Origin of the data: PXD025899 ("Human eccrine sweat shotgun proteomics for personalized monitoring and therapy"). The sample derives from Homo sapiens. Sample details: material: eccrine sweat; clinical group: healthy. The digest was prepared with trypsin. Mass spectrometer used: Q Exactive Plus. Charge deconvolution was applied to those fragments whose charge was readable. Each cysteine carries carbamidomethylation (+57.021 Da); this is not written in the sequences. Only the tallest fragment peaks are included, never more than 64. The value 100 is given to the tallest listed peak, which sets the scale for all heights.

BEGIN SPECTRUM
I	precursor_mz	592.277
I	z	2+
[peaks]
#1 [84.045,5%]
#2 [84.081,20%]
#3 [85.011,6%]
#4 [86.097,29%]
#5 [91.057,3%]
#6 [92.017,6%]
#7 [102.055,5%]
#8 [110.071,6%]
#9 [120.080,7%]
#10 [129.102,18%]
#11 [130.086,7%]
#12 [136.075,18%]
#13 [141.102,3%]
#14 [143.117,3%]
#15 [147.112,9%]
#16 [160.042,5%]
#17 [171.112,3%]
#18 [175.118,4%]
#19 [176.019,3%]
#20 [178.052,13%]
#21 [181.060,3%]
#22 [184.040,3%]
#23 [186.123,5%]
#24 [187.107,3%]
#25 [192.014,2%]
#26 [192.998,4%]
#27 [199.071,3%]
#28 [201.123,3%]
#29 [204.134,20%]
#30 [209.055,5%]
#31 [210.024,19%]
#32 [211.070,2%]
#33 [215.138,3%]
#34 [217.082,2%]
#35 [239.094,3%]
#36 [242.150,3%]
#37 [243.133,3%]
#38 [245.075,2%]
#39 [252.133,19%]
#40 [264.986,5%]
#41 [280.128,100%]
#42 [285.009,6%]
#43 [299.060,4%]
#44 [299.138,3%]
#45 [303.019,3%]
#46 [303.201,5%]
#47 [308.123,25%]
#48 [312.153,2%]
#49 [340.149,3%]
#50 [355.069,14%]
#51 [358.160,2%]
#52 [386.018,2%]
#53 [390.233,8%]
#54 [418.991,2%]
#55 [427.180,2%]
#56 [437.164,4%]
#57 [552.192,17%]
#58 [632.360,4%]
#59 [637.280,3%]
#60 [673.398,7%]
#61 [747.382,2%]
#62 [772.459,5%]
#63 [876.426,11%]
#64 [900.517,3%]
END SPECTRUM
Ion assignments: 84.045 (imm(E-H2O)) | 84.081 (imm(K-NH3)) | 86.097 (imm(L/I)) | 102.055 (imm(E)) | 129.102 (y1-H2O) | 130.086 (y1-NH3) | 143.117 (int(AV-CO)) | 147.112 (y1) | 171.112 (int(AV)) | 181.060 (a2) | 186.123 (y2-H2O) | 187.107 (y2-NH3) | 199.071 (int(ES-H2O)) | 204.134 (y2) | 209.055 (b2) | 215.138 (int(LE-CO)) | 217.082 (int(ES)) | 243.133 (int(LE)) | 245.075 (int(ED)) | 280.128 (a3) | 303.201 (y3) | 308.123 (b3) | 340.149 (int(EDL-H2O)) | 358.160 (int(EDL)) | 390.233 (y4) | 437.164 (b4) | 552.192 (b5) | 632.360 (y6) | 747.382 (y7) | 876.426 (y8)
Likeliest peptide: DAVEDLESVGK plus a sodium ion in place of a proton (+21.982 Da), site not determined (prob. 90%)